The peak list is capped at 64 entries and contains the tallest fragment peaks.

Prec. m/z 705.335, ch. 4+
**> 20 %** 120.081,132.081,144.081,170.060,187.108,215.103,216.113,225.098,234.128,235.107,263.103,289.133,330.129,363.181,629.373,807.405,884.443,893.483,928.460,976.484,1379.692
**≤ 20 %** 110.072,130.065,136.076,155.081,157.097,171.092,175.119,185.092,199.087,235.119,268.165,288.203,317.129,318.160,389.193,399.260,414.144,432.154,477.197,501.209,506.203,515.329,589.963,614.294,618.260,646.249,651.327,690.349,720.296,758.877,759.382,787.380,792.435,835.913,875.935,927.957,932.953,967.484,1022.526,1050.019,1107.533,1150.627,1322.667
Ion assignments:
m/z 175.12: y1 +R
m/z 288.20: y2 +I
m/z 515.33: y4 +NI
m/z 629.37: y5 +N
m/z 792.44: y6 +Y
m/z 893.48: y7 +T
m/z 1022.53: y8 +E
m/z 1150.63: y9 +K
m/z 1322.67: y11 +GD
m/z 1379.69: y12 +G
m/z 690.35: y12(2+)
m/z 758.88: y13(2+) +H
m/z 807.41: y14(2+) +P
m/z 835.91: y15(2+) +G
m/z 884.44: y16(2+) +P
m/z 589.96: y16(3+)
m/z 927.96: y17(2+) +S
m/z 976.48: y18(2+) +P
m/z 651.33: y18(3+)
m/z 1050.02: y19(2+) +F
m/z 1107.53: y20(2+) +D
m/z 506.20: b3 +WFD(+57.02)
m/z 720.30: b5 +VD
m/z 875.94: y16-NH3(2+)
m/z 967.48: y18-H2O(2+)
m/z 155.08: int PG
m/z 157.10: int PS-CO
m/z 185.09: int PS
m/z 187.11: int VD-CO
m/z 215.10: int VD
m/z 235.11: int DF-CO
m/z 235.12: int PH
m/z 263.10: int DF
m/z 389.19: int PGPH
m/z 110.07: immonium H
m/z 120.08: immonium F
m/z 136.08: immonium Y
m/z 759.38: y13(2+) isotope
m/z 928.46: y17(2+) isotope
Potential peptides:
* WFD(+57.02)VDFPSPGPHGGDKETYNNIIR 0.45
* (+57.02)-WFDVDFPSPGPHGGDKETYNNIIR 0.20
* none of these 0.35
Observed mass: 2817.311 Da

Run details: Sample: Homo sapiens. Proteins were subjected to digestion with trypsin. MS instrument: Q Exactive HF.